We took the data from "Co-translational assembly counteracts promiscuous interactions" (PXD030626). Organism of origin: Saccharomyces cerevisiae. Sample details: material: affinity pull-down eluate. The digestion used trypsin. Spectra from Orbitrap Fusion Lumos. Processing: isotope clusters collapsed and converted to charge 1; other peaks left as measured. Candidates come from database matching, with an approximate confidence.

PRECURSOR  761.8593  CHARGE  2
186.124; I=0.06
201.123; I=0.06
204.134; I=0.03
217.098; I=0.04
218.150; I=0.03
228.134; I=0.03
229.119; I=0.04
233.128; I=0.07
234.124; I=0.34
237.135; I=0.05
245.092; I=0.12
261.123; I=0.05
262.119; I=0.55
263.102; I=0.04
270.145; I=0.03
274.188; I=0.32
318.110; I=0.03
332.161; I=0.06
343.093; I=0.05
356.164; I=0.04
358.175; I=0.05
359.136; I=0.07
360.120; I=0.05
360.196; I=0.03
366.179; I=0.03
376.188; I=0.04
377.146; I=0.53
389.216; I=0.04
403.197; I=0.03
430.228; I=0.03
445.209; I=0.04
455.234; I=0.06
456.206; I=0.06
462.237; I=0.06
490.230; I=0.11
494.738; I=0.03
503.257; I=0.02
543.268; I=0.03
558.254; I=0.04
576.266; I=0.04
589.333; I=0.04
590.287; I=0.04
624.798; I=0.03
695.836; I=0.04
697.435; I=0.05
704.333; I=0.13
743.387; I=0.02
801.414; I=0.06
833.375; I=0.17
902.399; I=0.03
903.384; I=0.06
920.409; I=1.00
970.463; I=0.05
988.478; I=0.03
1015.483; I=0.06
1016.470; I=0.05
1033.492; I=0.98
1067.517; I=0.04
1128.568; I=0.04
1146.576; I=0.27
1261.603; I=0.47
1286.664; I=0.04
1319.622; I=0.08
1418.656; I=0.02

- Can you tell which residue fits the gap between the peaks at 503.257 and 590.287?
  Gap: 87.030 | Match: serine (S) | Residue mass: 87.032

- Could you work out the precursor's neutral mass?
  The calculation (m/z − 1.00728) × 2 returns 1521.704 Da.

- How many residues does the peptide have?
  The peptide has 13 residues.

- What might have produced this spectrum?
  NFDIISENSNDVR - high

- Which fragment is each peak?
  274.188 = y2+, 389.216 = y3+, 503.257 = y4+, 590.287 = y5+, 704.333 = y6+, 833.375 = y7+, 920.409 = y8+, 1033.492 = y9+, 1146.576 = y10+, 1261.603 = y11+, 262.119 = b2+, 377.146 = b3+, 490.230 = b4+, 902.399 = y8-H2O+, 903.384 = y8-NH3+, 1015.483 = y9-H2O+, 1016.470 = y9-NH3+, 1128.568 = y10-H2O+, 695.836 = y12-H2O++, 245.092 = b2-NH3+, 359.136 = b3-H2O+, 360.120 = b3-NH3+, 234.124 = a2+, 462.237 = a4+, 201.123 = internal IS, 229.119 = internal DI, 263.102 = internal FD, 376.188 = internal FDI

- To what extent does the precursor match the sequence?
  The error is -1.2 ppm relative to the theoretical m/z of 761.8603.